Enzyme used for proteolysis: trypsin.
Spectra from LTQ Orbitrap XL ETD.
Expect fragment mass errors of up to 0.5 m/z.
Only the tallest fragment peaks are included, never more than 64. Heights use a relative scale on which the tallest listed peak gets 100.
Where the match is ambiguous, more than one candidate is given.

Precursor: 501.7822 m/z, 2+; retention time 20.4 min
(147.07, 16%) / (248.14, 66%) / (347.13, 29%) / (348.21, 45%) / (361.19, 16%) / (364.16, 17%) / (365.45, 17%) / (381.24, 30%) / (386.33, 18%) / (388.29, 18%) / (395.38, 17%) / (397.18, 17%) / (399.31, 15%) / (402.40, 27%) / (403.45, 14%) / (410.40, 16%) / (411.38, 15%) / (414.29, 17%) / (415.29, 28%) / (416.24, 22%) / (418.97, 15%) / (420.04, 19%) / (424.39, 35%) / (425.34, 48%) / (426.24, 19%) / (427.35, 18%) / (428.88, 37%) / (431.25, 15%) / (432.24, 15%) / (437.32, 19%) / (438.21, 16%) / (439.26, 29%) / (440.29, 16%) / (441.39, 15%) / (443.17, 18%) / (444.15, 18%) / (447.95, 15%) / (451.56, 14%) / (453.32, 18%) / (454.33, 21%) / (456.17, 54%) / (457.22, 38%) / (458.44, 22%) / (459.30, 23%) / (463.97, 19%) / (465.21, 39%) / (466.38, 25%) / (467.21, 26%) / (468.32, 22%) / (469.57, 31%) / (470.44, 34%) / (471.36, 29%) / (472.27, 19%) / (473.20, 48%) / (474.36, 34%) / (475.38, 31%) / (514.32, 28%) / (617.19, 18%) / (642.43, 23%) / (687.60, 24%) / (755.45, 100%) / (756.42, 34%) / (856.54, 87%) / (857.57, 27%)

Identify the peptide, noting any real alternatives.
GKTVQQITQ, high

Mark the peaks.
147.07 = y1, 248.14 = y2, 361.19 = y3, 617.19 = y5, 473.20 = y8^2, 386.33 = b4, 514.32 = b5, 642.43 = b6, 755.45 = b7, 856.54 = b8, 428.88 = b8^2, 756.42 = b7 isotope, 857.57 = b8 isotope

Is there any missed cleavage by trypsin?
The missed-cleavage count is 1, with no cut after K2.

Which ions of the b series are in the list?
b4, b5, b6, b7 and b8.

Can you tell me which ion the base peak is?
m/z: 755.45 | Ion: b7 | Description: the first 7 residues (GKTVQQI), charge 1+